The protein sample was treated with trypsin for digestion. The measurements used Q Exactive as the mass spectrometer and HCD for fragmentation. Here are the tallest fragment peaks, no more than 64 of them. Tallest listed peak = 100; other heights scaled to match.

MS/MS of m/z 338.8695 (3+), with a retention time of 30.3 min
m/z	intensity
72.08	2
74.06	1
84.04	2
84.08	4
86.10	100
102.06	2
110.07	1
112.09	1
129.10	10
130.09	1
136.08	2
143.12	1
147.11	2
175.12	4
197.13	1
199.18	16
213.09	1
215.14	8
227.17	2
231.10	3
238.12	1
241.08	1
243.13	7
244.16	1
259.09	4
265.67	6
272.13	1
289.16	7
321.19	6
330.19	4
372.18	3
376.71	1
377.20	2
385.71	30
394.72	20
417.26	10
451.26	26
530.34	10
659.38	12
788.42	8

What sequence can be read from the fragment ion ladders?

Precursor m/z 338.8695, charge 3+, neutral mass 1013.587 Da.

For the y series, read from the C-terminus and start from water plus a proton (19.018):
y1 175.12: +156.10 = R
y2 289.16: +114.04 = N
y3 417.26: +128.10 = K
y4 530.34: +113.08 = L/I
y5 659.38: +129.04 = E
y6 788.42: +129.04 = E
Mass difference, last y ion to MH+: 226.17 = possibly L/I + L/I

Together the steps give [226.17 Da]EELKNR, with each open stretch written as its mass. Each L may be isoleucine.

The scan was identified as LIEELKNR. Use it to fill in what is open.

- LI: calculated 226.168, observed 226.17
The whole peptide comes to 1013.587 Da, against 1013.587 measured.

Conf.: confident
Annotated peaks: 84.04 = Imm-E-H2O; 84.08 = Imm-K-NH3; 86.10 = Imm-L/I; 102.06 = Imm-E; 112.09 = Imm-R-NH3; 175.12 = y1; 199.18 = a2; 215.14 = int IE-CO; 227.17 = b2; 231.10 = int EE-CO; 241.08 = int EE-H2O; 243.13 = int IE; 259.09 = int EE; 265.67 = y4++; 272.13 = y2-NH3; 289.16 = y2; 321.19 = y5-H2O++; 330.19 = y5++; 372.18 = int IEE; 385.71 = y6-H2O++; 394.72 = y6++; 417.26 = y3; 451.26 = y7++; 530.34 = y4; 659.38 = y5; 788.42 = y6